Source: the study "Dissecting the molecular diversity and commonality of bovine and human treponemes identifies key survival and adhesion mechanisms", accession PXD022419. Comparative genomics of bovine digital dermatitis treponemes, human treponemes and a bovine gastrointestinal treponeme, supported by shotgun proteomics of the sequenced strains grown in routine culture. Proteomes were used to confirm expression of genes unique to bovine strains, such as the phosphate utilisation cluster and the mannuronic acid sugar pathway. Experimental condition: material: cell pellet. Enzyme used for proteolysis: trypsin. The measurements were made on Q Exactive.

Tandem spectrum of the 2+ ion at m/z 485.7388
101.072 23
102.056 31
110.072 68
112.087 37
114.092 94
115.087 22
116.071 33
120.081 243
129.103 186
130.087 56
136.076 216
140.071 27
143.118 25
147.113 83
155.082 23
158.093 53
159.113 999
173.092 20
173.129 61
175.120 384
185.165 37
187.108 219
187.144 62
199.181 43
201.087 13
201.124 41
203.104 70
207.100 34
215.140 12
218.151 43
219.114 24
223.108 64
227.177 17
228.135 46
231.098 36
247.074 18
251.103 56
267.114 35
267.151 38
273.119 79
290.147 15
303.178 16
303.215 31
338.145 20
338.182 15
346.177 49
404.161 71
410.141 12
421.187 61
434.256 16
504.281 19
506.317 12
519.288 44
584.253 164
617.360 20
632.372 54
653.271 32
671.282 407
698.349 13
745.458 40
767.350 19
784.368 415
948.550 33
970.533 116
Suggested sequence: SVLSYMDR
Conf.: 0.99
Molecular formula: C41H67N11O14S; Calculated mass: 969.4590 Da; Explained intensity: 63%; Bond coverage: 6 of 7; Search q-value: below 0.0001; From protein: Uncharacterized protein (FUT82_10830, A0A0B7GVH1); Protein positions: 653-660; Observed mass: 969.463 Da; Order not shown by the fragments: S1-V2
Assignments:
112.087  immonium R-NH3
136.076  immonium Y
158.093  y1-NH3
159.113  a2
173.129  internal LS-CO
175.120  y1
187.108  b2
201.124  internal LS
223.108  internal SY-CO
247.074  internal MD
251.103  internal SY
273.119  y2-NH3
290.147  y2
404.161  y3-NH3
410.141  internal YMD
421.187  y3
584.253  y4
653.271  y5-H2O
671.282  y5
784.368  y6